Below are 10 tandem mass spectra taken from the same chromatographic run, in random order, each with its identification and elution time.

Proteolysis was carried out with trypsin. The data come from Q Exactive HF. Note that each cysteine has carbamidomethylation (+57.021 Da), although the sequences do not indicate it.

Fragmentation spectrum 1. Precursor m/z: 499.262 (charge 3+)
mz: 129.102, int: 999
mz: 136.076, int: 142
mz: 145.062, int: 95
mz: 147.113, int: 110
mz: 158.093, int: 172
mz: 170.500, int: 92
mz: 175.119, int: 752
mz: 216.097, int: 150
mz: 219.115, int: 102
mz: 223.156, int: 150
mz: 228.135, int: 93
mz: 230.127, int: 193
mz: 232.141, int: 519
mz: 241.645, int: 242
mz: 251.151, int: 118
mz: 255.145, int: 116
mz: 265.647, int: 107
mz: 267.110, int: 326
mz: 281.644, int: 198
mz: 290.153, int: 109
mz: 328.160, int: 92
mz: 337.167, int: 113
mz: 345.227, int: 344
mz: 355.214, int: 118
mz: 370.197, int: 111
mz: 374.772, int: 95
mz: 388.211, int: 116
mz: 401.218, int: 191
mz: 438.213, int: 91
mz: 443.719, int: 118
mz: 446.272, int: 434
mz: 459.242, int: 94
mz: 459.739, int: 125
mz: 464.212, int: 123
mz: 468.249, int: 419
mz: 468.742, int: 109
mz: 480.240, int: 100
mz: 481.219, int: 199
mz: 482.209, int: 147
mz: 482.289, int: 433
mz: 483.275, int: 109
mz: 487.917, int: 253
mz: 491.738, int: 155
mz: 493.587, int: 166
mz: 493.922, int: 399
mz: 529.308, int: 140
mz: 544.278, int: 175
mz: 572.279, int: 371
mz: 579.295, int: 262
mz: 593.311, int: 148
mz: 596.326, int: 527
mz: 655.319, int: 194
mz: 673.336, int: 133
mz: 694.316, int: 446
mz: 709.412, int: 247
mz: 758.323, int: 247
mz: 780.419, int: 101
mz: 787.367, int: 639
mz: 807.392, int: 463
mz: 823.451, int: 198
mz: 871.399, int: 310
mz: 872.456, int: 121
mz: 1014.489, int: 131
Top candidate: SREGAATNLNHGLR (prob. 0.99)
Annotated peaks:
* 175.119 = y1
* 345.227 = y3
* 482.289 = y4
* 241.645 = y4++
* 596.326 = y5
* 709.412 = y6
* 355.214 = y6++
* 823.451 = y7
* 572.279 = b6
* 673.336 = b7
* 337.167 = b7++
* 787.367 = b8
* 1014.489 = b10
* 158.093 = y1-NH3
* 579.295 = y5-NH3
* 290.153 = y5-NH3++
* 655.319 = b7-H2O
* 328.160 = b7-H2O++
* 493.587 = parent-NH3+++
Eluted at 9.1 min

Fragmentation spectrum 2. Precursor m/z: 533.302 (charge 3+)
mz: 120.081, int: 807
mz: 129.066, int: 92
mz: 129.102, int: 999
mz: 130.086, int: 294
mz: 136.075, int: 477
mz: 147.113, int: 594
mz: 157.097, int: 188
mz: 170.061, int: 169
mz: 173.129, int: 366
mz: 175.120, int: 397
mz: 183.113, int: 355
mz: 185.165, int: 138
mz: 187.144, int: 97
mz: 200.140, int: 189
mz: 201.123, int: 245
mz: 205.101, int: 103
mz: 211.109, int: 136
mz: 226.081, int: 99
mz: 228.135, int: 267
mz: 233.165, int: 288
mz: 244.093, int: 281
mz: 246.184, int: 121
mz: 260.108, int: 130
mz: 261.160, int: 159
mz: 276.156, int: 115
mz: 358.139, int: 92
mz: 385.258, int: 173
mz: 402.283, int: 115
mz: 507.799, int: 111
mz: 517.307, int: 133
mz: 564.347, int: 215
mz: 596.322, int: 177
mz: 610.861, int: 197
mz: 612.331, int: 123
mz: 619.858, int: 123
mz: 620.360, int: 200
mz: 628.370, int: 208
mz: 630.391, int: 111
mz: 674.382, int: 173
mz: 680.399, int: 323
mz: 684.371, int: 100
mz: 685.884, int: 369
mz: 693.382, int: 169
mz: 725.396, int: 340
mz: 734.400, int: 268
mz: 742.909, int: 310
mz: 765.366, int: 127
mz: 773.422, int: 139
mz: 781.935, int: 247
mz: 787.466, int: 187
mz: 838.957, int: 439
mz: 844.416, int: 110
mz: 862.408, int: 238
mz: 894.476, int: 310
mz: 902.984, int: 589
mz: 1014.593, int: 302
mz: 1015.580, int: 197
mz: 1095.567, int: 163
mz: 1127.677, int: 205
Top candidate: LNDQLNLLRELEK (prob. 0.99)
Annotated peaks:
* 147.113 = y1
* 276.156 = y2
* 674.382 = y5
* 787.466 = y6
* 1014.593 = y8
* 507.799 = y8++
* 1127.677 = y9
* 564.347 = y9++
* 628.370 = y10++
* 685.884 = y11++
* 742.909 = y12++
* 228.135 = b2
* 129.102 = y1-H2O
* 130.086 = y1-NH3
* 619.858 = y10-NH3++
* 734.400 = y12-NH3++
* 211.109 = b2-NH3
* 596.322 = b10-H2O++
* 200.140 = a2
Eluted at 81.2 min

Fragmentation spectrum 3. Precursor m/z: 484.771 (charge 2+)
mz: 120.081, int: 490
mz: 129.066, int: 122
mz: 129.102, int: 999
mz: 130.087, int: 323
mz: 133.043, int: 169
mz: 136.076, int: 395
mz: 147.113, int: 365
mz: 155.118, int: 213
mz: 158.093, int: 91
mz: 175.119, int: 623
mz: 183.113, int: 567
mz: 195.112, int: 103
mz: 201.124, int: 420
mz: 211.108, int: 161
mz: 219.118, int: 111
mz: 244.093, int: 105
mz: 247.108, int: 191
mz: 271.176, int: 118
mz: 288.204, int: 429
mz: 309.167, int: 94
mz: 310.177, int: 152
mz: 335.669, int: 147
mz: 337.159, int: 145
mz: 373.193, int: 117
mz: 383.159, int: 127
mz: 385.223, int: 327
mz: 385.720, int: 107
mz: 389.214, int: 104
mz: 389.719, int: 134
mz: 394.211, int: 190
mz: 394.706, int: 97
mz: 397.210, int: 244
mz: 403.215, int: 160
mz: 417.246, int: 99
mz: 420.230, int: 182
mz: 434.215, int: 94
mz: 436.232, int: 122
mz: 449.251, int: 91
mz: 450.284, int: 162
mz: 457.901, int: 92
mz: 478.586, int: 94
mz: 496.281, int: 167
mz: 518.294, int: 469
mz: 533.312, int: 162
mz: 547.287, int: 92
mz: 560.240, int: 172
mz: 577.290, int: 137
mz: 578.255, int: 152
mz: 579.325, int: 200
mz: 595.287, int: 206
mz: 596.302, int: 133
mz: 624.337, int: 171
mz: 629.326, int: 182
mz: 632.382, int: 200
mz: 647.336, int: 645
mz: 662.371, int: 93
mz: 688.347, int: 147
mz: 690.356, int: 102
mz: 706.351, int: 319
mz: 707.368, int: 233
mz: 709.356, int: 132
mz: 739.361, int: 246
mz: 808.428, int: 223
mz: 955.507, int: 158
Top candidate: AGAHVLCIK (prob. 0.99)
Annotated peaks:
* 147.113 = y1
* 420.230 = y3
* 533.312 = y4
* 632.382 = y5
* 385.223 = y6++
* 449.251 = y8++
* 129.066 = b2
* 337.159 = b4
* 436.232 = b5
* 709.356 = b7
* 129.102 = y1-H2O
* 130.087 = y1-NH3
* 309.167 = a4
* 133.043 = C(cam) immonium
Eluted at 16.3 min

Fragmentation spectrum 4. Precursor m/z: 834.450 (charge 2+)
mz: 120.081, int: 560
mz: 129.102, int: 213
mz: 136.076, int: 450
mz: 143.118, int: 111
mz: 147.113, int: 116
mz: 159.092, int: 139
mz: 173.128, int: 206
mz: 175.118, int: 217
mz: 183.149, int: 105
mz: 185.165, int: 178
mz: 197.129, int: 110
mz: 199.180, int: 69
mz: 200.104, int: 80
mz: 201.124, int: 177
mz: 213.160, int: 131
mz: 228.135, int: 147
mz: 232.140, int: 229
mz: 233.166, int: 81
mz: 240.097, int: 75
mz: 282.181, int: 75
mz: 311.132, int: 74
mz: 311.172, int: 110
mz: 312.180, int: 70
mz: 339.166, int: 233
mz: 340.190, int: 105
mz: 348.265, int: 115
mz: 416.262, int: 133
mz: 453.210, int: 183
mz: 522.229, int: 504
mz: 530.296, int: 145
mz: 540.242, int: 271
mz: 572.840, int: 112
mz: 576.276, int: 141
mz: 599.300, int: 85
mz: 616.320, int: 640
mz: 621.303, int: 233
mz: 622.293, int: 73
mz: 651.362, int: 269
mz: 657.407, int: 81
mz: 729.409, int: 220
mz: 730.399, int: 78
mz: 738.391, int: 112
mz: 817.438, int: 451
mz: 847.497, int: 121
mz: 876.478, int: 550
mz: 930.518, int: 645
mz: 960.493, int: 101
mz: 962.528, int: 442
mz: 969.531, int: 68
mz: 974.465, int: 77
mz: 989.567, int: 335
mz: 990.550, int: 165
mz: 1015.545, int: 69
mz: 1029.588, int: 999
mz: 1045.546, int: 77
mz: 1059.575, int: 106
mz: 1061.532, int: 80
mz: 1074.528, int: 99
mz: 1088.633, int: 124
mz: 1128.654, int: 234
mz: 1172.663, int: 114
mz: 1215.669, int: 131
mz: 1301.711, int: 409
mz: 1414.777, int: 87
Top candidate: (pyro)-QNLNSVVICLQALGR (prob. 0.99)
Annotated peaks:
* 175.118 = y1
* 232.140 = y2
* 416.262 = y4
* 657.407 = y6
* 817.438 = y7
* 930.518 = y8
* 1029.588 = y9
* 1128.654 = y10
* 339.166 = b3
* 453.210 = b4
* 540.242 = b5
* 522.229 = b5-H2O
* 621.303 = b6-H2O
* 311.172 = a3
Eluted at 122.3 min

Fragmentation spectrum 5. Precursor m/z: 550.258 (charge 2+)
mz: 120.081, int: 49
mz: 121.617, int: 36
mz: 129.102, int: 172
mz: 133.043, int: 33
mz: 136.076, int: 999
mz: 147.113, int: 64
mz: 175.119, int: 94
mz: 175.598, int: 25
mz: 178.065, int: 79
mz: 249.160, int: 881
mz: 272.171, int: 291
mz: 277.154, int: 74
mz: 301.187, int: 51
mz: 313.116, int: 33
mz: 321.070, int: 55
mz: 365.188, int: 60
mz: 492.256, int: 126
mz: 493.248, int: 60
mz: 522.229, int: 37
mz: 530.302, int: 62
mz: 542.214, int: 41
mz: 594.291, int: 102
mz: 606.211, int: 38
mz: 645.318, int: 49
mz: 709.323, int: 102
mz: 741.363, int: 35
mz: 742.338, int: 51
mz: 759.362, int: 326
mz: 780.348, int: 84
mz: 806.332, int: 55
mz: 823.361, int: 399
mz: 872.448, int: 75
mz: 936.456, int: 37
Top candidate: YINDTQM(ox)AK (prob. 0.99)
Annotated peaks:
* 147.113 = y1
* 365.188 = y3
* 493.248 = y4
* 594.291 = y5
* 709.323 = y6
* 823.361 = y7
* 936.456 = y8
* 277.154 = b2
* 129.102 = y1-H2O
* 301.187 = y3-CH4SO
* 645.318 = y6-CH4SO
* 759.362 = y7-CH4SO
* 806.332 = y7-NH3
* 872.448 = y8-CH4SO
* 249.160 = a2
* 136.076 = Y immonium
Eluted at 6.7 min

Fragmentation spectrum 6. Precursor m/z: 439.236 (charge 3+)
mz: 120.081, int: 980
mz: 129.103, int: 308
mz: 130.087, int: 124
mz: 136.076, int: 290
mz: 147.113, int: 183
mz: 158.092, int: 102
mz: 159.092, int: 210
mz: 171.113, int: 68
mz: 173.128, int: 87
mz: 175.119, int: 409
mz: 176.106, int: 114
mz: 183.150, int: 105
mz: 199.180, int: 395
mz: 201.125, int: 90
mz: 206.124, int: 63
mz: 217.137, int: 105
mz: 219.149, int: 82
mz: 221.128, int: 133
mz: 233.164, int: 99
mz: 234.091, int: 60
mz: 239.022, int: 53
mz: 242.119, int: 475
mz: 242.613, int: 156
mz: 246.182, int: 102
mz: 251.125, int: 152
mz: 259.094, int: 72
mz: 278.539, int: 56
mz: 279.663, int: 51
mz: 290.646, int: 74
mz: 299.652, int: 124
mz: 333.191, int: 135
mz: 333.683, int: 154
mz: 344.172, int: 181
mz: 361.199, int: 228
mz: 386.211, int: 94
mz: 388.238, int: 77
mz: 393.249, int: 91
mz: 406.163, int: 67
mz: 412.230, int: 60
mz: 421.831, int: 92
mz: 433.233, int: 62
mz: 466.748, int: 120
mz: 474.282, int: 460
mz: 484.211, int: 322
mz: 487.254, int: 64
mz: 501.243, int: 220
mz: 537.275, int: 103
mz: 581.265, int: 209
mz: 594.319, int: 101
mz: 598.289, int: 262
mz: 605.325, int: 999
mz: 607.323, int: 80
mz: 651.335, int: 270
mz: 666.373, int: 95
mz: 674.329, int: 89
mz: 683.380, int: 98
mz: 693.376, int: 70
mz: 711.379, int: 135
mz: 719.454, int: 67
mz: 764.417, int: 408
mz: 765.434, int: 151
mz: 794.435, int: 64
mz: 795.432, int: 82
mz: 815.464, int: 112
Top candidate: QTRDPIMLWR (prob. 0.99)
Annotated peaks:
* 175.119 = y1
* 361.199 = y2
* 474.282 = y3
* 605.325 = y4
* 815.464 = y6
* 594.319 = y9++
* 386.211 = b3
* 501.243 = b4
* 251.125 = b4++
* 598.289 = b5
* 299.652 = b5++
* 711.379 = b6
* 158.092 = y1-NH3
* 344.172 = y2-NH3
* 484.211 = b4-NH3
* 242.119 = b4-H2O++
* 242.613 = b4-NH3++
* 581.265 = b5-NH3
* 290.646 = b5-H2O++
* 693.376 = b6-H2O
* 683.380 = a6
* 433.233 = parent-H2O+++
* 159.092 = W immonium
Eluted at 58.8 min

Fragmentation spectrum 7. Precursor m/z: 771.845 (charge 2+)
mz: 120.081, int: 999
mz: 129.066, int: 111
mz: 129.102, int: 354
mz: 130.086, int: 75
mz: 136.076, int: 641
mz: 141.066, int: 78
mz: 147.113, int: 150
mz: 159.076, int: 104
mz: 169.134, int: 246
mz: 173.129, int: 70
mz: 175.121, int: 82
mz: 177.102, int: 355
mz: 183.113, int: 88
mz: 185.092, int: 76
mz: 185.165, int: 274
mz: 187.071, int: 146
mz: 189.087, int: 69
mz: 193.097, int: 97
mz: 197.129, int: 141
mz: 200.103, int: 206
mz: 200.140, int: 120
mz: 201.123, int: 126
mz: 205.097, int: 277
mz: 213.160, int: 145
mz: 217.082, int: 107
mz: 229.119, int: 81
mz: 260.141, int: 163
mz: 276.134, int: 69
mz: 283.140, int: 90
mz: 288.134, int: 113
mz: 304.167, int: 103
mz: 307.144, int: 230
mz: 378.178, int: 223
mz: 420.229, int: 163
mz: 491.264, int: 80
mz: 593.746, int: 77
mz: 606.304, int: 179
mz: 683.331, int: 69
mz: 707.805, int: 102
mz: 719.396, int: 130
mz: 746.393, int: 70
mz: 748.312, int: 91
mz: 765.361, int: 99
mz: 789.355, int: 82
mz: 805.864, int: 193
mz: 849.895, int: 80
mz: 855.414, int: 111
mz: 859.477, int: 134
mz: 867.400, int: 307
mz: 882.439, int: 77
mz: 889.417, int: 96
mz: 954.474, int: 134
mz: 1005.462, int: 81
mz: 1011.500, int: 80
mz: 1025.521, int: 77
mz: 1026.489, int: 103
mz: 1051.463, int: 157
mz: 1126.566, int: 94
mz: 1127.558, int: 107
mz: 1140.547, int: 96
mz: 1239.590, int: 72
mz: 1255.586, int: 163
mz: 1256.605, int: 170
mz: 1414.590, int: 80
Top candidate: GETDEEYIWCIK (prob. 0.99)
Annotated peaks:
* 147.113 = y1
* 420.229 = y3
* 606.304 = y4
* 719.396 = y5
* 882.439 = y6
* 1011.500 = y7
* 1140.547 = y8
* 1255.586 = y9
* 187.071 = b2
* 129.102 = y1-H2O
* 130.086 = y1-NH3
* 159.076 = a2
* 136.076 = Y immonium
Eluted at 81.8 min

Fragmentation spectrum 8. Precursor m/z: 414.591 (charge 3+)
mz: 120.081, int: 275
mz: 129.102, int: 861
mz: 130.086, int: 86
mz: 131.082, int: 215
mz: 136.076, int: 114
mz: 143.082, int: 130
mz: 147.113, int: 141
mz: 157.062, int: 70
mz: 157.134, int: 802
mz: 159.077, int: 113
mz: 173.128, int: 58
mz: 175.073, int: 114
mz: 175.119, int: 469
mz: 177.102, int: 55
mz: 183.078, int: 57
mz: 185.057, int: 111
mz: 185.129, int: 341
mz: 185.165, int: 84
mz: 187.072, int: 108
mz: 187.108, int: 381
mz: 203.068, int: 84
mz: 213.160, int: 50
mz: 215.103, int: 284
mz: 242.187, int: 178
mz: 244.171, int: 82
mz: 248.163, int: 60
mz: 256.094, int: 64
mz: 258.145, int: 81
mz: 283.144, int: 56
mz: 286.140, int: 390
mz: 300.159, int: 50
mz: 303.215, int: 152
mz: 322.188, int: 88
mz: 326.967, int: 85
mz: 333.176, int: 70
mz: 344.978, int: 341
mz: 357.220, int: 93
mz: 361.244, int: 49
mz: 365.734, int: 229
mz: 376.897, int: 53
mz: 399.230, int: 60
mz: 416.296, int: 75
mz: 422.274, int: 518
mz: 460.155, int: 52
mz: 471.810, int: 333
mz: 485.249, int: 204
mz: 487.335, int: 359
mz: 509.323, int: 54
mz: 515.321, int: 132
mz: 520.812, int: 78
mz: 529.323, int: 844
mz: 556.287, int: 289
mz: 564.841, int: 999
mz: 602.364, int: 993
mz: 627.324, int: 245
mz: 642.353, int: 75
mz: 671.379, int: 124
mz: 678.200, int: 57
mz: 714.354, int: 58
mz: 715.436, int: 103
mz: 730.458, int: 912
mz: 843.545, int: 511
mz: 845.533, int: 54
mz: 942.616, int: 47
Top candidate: GIEVVKEAIRK (prob. 0.98)
Annotated peaks:
* 147.113 = y1
* 303.215 = y2
* 416.296 = y3
* 487.335 = y4
* 244.171 = y4++
* 843.545 = y7
* 422.274 = y7++
* 942.616 = y8
* 471.810 = y8++
* 300.159 = b3
* 399.230 = b4
* 129.102 = y1-H2O
* 130.086 = y1-NH3
Eluted at 38.0 min

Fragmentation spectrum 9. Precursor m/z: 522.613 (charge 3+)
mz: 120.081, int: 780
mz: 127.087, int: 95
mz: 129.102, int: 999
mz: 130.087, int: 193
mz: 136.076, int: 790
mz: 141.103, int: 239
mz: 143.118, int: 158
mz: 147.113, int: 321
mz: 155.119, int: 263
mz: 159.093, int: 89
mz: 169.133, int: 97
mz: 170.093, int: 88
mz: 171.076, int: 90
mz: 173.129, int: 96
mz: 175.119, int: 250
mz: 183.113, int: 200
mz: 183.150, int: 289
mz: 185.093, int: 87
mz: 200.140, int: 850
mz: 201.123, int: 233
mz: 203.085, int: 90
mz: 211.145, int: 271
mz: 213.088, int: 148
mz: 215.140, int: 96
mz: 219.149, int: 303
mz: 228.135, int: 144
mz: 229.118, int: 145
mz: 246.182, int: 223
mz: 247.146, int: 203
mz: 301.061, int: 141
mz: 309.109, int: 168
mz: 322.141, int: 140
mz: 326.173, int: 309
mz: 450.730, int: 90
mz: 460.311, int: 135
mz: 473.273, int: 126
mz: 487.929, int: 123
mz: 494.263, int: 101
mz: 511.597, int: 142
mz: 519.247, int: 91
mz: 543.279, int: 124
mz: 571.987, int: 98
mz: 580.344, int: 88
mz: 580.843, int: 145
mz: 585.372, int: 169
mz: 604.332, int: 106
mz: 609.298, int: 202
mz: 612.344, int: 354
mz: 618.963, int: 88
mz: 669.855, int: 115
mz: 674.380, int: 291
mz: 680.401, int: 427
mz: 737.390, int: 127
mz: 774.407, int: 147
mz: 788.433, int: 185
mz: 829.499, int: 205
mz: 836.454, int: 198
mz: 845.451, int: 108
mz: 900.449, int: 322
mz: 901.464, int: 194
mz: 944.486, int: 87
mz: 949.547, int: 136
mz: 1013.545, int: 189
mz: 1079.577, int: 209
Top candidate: NIDPLIYKDIM(ox)SK (prob. 0.99)
Annotated peaks:
* 147.113 = y1
* 494.263 = y4
* 609.298 = y5
* 737.390 = y6
* 900.449 = y7
* 450.730 = y7++
* 1013.545 = y8
* 612.344 = y10++
* 669.855 = y11++
* 228.135 = b2
* 129.102 = y1-H2O
* 130.087 = y1-NH3
* 836.454 = y7-CH4SO
* 580.344 = y10-CH4SO++
* 200.140 = a2
* 326.173 = int(IDP)
* 136.076 = Y immonium
Eluted at 60.8 min

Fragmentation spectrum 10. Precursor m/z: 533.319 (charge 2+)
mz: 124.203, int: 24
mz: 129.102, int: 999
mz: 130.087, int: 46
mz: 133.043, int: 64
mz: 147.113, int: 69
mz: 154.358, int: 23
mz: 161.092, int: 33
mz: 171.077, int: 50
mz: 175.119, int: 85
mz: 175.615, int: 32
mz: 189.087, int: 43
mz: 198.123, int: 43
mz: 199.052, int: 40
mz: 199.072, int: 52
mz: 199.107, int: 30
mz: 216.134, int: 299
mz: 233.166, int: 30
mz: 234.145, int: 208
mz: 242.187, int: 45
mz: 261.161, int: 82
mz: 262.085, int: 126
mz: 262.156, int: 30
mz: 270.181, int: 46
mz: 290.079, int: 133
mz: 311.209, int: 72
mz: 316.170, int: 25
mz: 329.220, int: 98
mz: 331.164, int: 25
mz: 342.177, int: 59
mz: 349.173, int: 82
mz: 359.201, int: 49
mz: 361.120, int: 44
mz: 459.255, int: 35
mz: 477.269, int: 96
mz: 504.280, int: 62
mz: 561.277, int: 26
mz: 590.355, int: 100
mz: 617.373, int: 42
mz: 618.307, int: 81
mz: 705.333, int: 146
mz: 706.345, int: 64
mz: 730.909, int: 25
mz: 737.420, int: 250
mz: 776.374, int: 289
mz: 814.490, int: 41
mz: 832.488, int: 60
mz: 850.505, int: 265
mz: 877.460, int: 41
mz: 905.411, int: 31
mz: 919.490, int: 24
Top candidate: SKIFLKDSK (prob. 0.99)
Annotated peaks:
* 147.113 = y1
* 234.145 = y2
* 349.173 = y3
* 477.269 = y4
* 590.355 = y5
* 737.420 = y6
* 850.505 = y7
* 216.134 = b2
* 329.220 = b3
* 832.488 = b7
* 129.102 = y1-H2O
* 130.087 = y1-NH3
* 331.164 = y3-H2O
* 198.123 = b2-H2O
* 199.107 = b2-NH3
* 311.209 = b3-H2O
* 459.255 = b4-NH3
* 814.490 = b7-H2O
* 504.280 = int(FLKD)
Eluted at 8.2 min